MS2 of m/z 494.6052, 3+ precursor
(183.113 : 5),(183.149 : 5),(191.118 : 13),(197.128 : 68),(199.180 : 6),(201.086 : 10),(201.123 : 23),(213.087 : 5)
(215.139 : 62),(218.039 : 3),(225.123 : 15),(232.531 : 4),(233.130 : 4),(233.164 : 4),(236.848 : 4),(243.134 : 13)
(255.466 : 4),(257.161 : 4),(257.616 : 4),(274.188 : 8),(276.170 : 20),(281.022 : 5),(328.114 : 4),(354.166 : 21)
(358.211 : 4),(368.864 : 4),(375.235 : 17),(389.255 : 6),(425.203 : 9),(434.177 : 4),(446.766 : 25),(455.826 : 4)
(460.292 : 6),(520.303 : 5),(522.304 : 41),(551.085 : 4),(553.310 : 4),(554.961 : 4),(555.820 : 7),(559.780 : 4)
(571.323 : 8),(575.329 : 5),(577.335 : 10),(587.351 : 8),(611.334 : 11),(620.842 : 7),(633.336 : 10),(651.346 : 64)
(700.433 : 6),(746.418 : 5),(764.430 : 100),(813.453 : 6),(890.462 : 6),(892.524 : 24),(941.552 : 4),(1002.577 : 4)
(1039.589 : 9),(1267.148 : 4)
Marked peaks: internal-TV-H2O at 183.113 | internal-EA at 201.086 | internal-TV at 201.123 | a2 at 215.139 | b2-H2O at 225.123 | b2 at 243.134 | y2-NH3 at 257.161 | y2 at 274.188 | internal-FK at 276.170 | b3-H2O at 354.166 | y3-NH3 at 358.211 | y3 at 375.235 | internal-FKL at 389.255 | b4-H2O at 425.203 | y7++ at 446.766 | internal-AFKL at 460.292 | y8++ at 520.303 | y4 at 522.304 | y9++ at 555.820 | y10-H2O++ at 611.334 | y5-H2O at 633.336 | y5 at 651.346 | y6-H2O at 746.418 | y6 at 764.430 | b7-H2O at 813.453 | y7 at 892.524 | y8 at 1039.589
Peptide call: ELEAFKLEFTVR [0.99]
Modified residues: none
Chemical formula: C69H108N16O20
Calculated monoisotopic mass: 1480.7926 Da
Error: +0.8 ppm
Explained intensity: 70%
Backbone bonds with an ion: 9 of 11
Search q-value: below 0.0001
Protein: Phenylalanine--tRNA ligase alpha subunit (pheS, Q8KAM6)
Location: 22-33

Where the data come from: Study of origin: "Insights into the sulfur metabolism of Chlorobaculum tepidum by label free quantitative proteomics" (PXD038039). Source species: Chlorobaculum tepidum TLS. Experimental condition: material: whole cell lysate; time: 40 hours post incubation. The protease here was trypsin. Fragmented using HCD.